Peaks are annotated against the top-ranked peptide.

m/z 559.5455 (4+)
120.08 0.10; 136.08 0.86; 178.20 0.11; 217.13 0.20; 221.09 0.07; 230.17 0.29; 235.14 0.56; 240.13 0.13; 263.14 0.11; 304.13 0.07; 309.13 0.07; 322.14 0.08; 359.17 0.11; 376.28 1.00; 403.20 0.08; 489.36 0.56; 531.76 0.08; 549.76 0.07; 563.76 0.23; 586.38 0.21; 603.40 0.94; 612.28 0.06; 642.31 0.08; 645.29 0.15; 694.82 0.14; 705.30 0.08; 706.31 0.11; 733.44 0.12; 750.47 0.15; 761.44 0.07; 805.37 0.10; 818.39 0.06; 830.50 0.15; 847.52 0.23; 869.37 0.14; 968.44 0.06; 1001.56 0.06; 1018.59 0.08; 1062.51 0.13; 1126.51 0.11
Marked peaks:
immonium F 120.08
immonium Y 136.08
YG internal 221.09
whole tag 230.17
a2 235.14
b2 263.14
YGT-H2O internal 304.13
HGN internal 309.13
YGT internal 322.14
NPF internal 359.17
y1 376.28
b4-H2O 403.20
y2 489.36
b9-H2O++ 531.76
y3-NH3 586.38
y3 603.40
b12++ 694.82
y4-NH3 733.44
y4 750.47
y5-NH3 830.50
y5 847.52
y7-NH3 1001.56
y7 1018.59
b9-H2O 1062.51
Top candidate: VYGTVYHM(ox)IHGNPFNLK(tmt), probability 0.80 / VYGTVYH(ox)MIHGNPFNLK(tmt), probability 0.05
The peaks do not settle the modification site.

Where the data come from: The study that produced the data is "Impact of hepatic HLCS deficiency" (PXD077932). Biological source: Mus musculus. Recorded for this sample: run type: fraction series; material: liver; genotype: Hlcs floxed; time: 24 h fasted; tmt mix: eGFP-injected control and iCre-injected Hlcs liver knockout; fraction: 9. Protein cleavage by trypsin. Recorded with HCD fragmentation (instrument: Orbitrap Fusion Lumos).